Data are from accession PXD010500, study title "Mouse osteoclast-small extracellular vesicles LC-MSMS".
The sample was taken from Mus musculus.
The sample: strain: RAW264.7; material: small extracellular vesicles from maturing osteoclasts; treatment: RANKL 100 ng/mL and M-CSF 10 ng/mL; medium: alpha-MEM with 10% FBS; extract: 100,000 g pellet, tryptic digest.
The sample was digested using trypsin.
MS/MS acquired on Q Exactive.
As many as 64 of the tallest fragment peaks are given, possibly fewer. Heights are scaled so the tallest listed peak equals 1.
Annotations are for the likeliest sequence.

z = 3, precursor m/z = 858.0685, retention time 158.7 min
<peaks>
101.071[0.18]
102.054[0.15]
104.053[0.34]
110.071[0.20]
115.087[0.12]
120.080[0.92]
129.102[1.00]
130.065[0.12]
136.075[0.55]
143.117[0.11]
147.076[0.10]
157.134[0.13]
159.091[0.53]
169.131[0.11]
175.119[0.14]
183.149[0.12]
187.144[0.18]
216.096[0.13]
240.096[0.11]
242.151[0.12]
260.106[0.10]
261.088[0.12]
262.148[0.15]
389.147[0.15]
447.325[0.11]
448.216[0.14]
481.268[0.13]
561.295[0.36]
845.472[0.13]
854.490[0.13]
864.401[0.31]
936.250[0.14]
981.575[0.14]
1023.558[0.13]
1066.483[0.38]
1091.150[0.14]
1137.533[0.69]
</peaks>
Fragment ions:
| m/z | ion |
|---|---|
| 175.119 | y1 +R |
| 262.148 | y2 +S |
| 448.216 | y4 +GE |
| 561.295 | y5 +I |
| 864.401 | y8 +STD |
| 1066.483 | y10 +TT |
| 1137.533 | y11 +A |
| 261.088 | b2 +ME |
| 389.147 | b3 +Q |
| 216.096 | y4-NH3²⁺ |
| 101.071 | Imm-Q |
| 102.054 | Imm-E |
| 104.053 | Imm-M |
Possible identities:
1) MEQMSLMALADTIATTSTDIGESR	90%
Modified residues: none | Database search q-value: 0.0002 | Protein: DmX-like protein 1 (Dmxl1, Q6PNC0) | Species: Mus musculus | Stretches of unproven order: M1-E2, M4-I13, S17-D19, G21-E22